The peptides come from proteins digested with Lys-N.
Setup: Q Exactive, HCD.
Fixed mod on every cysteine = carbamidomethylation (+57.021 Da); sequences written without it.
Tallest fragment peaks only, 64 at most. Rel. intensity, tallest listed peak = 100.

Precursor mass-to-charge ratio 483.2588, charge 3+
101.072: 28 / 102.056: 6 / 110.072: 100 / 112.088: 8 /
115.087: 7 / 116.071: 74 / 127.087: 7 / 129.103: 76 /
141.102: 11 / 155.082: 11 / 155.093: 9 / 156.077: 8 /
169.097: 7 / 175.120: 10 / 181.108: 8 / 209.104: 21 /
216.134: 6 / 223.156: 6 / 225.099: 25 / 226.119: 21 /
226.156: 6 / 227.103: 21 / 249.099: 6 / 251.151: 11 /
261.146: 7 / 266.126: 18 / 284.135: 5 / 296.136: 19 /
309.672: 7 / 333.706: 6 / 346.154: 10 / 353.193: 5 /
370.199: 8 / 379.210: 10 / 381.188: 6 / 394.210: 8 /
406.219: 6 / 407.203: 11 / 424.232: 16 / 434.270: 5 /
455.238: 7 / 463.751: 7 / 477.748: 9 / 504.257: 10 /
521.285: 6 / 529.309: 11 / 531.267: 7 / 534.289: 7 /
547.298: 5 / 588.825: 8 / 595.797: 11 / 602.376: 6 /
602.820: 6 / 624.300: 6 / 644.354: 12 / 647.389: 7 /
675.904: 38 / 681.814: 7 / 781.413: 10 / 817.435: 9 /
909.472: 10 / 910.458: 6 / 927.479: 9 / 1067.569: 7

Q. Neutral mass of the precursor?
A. 1446.755 Da; that is (m/z − 1.00728) times 3.

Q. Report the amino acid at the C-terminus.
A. Proline, P.

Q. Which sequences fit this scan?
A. KSHAPPAQHIHQP (confidence 99%)

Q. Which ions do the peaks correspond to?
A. 101.072: Imm-Q, 110.072: Imm-H, 116.071: y1, 216.134: b2, 226.119: y2-H2O, 227.103: y2-NH3, 261.146: b5^2, 296.136: internal SHA, 309.672: b6^2, 353.193: b3, 379.210: internal QHI, 381.188: y3, 394.210: internal PPAQ, 406.219: b4-H2O, 407.203: b4-NH3, 424.232: b4, 477.748: b9^2, 504.257: b5-NH3, 521.285: b5, 531.267: internal PPAQH, 534.289: b10^2, 547.298: internal PAQHI, 602.820: b11^2, 644.354: internal PPAQHI, 817.435: b8, 910.458: y8-NH3, 927.479: y8, 1067.569: b10

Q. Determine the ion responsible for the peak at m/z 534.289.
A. The peak at m/z 534.289 is b10^2: the first 10 residues (KSHAPPAQHI), charge 2+.